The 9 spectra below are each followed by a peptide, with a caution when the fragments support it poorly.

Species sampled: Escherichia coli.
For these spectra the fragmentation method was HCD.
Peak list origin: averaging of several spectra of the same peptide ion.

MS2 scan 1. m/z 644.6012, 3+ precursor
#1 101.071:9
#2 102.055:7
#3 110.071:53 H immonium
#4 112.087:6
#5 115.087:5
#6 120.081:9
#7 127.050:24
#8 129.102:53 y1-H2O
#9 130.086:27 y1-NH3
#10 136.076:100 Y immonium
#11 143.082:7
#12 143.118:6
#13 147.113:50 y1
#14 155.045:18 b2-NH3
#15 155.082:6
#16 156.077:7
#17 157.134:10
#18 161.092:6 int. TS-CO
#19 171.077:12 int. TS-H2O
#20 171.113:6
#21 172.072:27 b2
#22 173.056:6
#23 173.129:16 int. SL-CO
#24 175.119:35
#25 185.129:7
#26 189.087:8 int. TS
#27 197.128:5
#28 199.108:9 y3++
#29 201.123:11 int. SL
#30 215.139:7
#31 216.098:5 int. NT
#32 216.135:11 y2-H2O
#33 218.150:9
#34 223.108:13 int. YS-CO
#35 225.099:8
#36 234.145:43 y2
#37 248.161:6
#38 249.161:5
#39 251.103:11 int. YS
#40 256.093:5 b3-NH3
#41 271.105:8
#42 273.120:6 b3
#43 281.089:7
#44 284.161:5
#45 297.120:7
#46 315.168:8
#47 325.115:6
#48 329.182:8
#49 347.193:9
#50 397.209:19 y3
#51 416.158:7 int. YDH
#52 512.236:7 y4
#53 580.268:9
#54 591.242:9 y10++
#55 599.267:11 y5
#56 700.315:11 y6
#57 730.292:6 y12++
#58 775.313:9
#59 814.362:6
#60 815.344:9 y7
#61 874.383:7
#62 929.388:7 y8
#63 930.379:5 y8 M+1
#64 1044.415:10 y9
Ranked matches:
1) GNTSLYDHN(+0.98)NN(+0.98)TSDYSK (confidence 35%)
2) GNTSLYDHN(+0.98)N(+0.98)NTSDYSK (confidence 35%)
3) GNTSLYDHNN(+0.98)N(+0.98)TSDYSK (confidence 30%)
Too few site-determining ions to place the modification firmly.

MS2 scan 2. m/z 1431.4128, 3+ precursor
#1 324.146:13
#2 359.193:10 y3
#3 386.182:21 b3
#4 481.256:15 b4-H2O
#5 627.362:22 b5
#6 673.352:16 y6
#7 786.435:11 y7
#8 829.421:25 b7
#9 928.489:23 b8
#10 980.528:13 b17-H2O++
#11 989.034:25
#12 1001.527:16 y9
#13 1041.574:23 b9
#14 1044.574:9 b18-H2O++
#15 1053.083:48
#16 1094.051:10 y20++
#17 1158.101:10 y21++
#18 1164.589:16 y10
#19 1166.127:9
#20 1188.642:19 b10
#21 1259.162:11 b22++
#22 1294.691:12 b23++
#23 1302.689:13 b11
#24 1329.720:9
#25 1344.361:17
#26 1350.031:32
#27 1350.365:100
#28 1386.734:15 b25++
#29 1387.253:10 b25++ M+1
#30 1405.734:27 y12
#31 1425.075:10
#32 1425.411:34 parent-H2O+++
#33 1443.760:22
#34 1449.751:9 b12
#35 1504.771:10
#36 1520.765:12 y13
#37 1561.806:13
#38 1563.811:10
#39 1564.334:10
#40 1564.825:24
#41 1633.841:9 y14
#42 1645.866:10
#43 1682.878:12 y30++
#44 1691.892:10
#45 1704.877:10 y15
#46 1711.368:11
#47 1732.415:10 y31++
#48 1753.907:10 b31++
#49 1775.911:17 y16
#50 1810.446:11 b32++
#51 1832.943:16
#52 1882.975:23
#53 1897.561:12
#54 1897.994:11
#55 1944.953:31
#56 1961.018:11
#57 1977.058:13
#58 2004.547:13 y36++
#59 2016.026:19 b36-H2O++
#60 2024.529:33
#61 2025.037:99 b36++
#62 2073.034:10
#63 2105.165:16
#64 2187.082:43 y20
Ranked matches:
1) HFTLKSDVLFNFN(+0.98)KATLKPEGQAALDQLYSQLSNLDPK (confidence 98%)
Chemical formula: C195H303N49O60 | Cleavages seen: 22 of 37

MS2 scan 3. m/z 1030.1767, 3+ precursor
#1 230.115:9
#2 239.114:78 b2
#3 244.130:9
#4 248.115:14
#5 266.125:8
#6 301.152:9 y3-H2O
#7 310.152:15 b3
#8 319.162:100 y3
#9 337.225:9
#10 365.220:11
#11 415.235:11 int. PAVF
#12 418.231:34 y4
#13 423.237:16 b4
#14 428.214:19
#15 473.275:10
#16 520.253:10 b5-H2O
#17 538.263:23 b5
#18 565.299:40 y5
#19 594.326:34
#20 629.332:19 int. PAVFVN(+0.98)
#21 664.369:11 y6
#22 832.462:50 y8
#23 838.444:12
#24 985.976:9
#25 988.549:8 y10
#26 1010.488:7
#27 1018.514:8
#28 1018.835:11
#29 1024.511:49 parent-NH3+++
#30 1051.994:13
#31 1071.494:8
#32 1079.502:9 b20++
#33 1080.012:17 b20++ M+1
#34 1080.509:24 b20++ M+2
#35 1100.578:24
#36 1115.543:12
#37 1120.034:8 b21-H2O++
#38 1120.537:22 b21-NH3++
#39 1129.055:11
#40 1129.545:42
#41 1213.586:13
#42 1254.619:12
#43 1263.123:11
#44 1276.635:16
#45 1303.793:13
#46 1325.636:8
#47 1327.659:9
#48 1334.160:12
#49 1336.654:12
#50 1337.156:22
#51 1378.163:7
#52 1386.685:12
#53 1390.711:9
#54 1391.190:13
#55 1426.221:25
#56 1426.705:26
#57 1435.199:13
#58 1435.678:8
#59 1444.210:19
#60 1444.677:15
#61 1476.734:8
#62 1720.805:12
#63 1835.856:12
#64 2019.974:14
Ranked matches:
1) HTAIDGGTFQNEITDRNVMGVPAVFVN(+0.98)GK (confidence 90%)
Chemical formula: C134H210N38O44S | Cleavages seen: 11 of 28

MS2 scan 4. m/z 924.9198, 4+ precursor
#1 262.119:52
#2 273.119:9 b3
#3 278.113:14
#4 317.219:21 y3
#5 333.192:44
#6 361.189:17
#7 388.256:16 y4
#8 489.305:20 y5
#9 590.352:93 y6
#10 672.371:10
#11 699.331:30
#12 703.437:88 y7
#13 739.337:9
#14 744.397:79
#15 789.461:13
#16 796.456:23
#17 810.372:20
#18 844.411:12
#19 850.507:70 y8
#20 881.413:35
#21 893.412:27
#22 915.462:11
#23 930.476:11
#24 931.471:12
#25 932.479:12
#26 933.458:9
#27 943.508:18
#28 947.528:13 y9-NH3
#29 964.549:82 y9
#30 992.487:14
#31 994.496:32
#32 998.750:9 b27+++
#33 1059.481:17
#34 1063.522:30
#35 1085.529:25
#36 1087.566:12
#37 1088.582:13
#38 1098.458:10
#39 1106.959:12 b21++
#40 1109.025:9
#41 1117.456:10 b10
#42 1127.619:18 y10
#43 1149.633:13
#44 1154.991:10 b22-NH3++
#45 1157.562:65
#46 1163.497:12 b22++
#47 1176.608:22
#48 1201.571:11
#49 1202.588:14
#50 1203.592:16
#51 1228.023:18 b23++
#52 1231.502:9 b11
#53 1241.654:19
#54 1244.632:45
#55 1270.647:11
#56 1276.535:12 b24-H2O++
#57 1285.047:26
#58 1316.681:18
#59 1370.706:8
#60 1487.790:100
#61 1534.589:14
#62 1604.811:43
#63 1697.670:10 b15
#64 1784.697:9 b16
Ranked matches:
1) GNTSLYDHNDNTSDYSKN(+0.98)GAGIEN(+0.98)YNFITTAGLK (confidence 95%)
Chemical formula: C158H234N42O61 | Cleavages seen: 16 of 33

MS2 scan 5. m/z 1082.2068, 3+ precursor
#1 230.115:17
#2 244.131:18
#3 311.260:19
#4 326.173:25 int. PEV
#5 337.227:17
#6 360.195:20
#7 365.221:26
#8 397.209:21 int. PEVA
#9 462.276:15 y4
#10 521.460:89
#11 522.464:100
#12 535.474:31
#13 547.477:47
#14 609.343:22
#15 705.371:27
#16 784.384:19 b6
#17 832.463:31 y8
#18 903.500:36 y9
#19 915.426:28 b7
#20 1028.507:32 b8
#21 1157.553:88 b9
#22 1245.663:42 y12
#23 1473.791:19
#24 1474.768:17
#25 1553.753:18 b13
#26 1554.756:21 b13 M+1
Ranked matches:
1) HLAEFWMLEPEVAFAN(+0.98)LNDIAGLAEAMLK (confidence 85%)
2) other (confidence 15%)
Chemical formula: C149H226N34O43S2 | Cleavages seen: 9 of 28

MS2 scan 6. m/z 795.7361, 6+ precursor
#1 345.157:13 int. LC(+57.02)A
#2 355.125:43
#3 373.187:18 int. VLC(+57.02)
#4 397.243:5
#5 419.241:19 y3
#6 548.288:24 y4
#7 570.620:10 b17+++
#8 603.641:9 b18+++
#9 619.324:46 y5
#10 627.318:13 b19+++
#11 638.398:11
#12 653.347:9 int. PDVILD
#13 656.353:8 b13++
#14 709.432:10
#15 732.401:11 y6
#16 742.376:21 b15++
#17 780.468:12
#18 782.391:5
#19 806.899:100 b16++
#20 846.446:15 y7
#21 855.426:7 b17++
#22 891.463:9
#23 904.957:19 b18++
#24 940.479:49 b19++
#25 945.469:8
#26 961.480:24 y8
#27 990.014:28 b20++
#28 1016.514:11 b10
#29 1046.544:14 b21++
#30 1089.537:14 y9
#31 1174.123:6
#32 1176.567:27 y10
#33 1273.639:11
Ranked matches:
1) GLGHAVLC(+57.02)AHPVVGDEPVAVILPDVILDEYESDLSQDNLAEMIR (confidence 90%)
Chemical formula: C209H334N54O69S2 | Cleavages seen: 17 of 43

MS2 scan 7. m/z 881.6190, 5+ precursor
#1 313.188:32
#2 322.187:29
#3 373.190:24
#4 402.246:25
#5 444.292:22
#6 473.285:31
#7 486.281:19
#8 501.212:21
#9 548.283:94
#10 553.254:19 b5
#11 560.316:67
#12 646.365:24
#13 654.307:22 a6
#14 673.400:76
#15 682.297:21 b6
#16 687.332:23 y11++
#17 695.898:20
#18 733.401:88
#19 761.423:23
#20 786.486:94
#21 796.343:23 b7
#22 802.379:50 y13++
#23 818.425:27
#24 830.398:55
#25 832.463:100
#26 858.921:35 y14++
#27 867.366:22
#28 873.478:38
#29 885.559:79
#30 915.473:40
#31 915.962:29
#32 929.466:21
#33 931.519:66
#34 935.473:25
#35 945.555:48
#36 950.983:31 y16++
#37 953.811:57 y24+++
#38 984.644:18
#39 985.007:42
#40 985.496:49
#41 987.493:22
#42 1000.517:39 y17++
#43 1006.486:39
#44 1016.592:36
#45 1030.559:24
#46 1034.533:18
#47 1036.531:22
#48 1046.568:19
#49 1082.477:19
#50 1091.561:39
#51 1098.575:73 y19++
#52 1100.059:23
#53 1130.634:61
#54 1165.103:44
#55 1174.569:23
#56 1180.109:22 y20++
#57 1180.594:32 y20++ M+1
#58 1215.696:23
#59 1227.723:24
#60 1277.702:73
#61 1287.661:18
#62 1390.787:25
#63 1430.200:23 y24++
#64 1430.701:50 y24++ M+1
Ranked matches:
1) HVANMENAN(+0.98)STEFVPDC(+57.02)KYPVVALITEWRDENGNVEVR (confidence 90%)
Chemical formula: C190H291N53O64S2 | Cleavages seen: 11 of 37

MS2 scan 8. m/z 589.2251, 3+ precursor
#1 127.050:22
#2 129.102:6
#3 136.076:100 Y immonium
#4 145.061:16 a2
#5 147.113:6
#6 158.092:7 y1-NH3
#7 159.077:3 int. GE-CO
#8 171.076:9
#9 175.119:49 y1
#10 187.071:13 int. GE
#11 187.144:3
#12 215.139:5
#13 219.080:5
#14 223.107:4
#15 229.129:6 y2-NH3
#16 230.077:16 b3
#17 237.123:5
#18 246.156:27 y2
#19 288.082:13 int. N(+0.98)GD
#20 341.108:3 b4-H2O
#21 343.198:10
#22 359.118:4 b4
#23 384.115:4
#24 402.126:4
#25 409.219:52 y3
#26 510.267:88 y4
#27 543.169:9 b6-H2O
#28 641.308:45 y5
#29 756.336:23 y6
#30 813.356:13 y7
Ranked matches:
1) GN(+0.98)GEDSYGGN(+0.98)GDMTYAR (confidence 99%)
Chemical formula: C70H100N20O32S | Cleavages seen: 9 of 16

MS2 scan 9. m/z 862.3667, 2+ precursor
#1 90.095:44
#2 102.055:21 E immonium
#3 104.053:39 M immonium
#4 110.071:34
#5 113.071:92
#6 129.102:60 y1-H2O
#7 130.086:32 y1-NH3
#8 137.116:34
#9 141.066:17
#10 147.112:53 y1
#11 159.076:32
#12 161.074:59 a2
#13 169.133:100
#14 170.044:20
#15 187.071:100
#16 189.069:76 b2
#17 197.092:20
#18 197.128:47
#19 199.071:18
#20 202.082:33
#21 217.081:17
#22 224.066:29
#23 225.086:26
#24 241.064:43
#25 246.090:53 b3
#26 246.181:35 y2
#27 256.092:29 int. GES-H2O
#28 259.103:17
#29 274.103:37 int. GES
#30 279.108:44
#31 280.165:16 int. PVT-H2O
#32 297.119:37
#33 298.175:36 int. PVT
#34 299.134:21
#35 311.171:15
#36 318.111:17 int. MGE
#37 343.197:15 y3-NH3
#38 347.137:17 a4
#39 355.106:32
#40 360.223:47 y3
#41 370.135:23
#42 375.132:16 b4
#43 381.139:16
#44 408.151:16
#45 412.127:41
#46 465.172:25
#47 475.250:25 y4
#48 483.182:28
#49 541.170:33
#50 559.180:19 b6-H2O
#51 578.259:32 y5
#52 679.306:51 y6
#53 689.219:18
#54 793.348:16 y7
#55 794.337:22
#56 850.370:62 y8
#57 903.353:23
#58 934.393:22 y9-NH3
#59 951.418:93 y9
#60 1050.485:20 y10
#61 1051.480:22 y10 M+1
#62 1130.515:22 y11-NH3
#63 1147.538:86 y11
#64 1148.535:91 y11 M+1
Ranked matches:
1) GMGESN(+0.98)PVTGNTCDNVK (confidence 99%)
Chemical formula: C67H110N20O29S2 | Cleavages seen: 14 of 16